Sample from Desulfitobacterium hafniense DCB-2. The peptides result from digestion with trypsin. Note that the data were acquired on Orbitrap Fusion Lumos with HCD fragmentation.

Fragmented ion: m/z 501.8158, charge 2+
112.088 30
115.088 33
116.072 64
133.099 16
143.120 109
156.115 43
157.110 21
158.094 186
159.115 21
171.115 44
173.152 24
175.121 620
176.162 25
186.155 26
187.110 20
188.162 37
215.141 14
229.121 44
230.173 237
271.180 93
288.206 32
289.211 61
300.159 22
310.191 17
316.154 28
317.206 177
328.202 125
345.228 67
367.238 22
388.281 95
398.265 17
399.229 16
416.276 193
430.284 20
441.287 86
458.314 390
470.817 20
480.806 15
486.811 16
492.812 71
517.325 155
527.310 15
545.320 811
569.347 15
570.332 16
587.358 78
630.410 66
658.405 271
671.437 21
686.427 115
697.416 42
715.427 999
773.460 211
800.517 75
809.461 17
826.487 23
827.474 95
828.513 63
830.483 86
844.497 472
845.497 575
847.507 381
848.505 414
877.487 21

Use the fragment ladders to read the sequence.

Precursor: m/z 501.8158; charge: 2+; neutral mass: 1001.617 Da.

y series from the C-terminal end, starting value H2O + H+ (19.018):
y1 175.121: +156.103 = R
y2 288.206: +113.085 = L/I
y3 345.228: +57.022 = G
y4 458.314: +113.086 = L/I
y5 587.358: +129.044 = E
y6 686.427: +99.069 = V
Gap between the last y ion and the whole peptide (MH+): 316.20 = S with the terminal +229.16

In the b series, reading runs from the N-terminus and begins at a proton (1.007):
b1 317.206: +316.199 = S with the terminal +229.16
b2 416.276: +99.070 = V
b3 545.320: +129.044 = E
b4 658.405: +113.085 = L/I
b5 715.427: +57.022 = G
b6 828.513: +113.086 = L/I
From the end of the b ladder to the whole peptide (MH+, less water): 156.10 = R

Peptide: (tmt)-SVELGIR | calculated mass: 1001.607 Da. The masses do not tell L from I, so that choice is not read from the ladders.

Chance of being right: 0.99
Labelled peaks:
715.43 → b(5)
545.32 → b(3)
175.12 → y(1)
458.31 → y(4)
658.41 → b(4)
230.17 → cleaved tag
416.28 → b(2)
158.09 → y(1)-NH3
317.21 → b(1)
517.33 → a(3)
328.20 → y(3)-NH3
686.43 → y(6)
143.12 → internal LG-CO
388.28 → a(2)
271.18 → y(2)-NH3
441.29 → y(4)-NH3
587.36 → y(5)
800.52 → a(6)
492.81 → precursor-H2O²⁺
345.23 → y(3)
630.41 → a(4)
828.51 → b(6)
289.21 → a(1)
171.12 → internal LG
229.12 → internal VE
697.42 → b(5)-H2O
288.21 → y(2)
112.09 → immonium R-NH3
300.16 → internal ELG
157.11 → y(1)-H2O
398.27 → b(2)-H2O
570.33 → y(5)-NH3
399.23 → internal VELG
569.35 → y(5)-H2O
527.31 → b(3)-H2O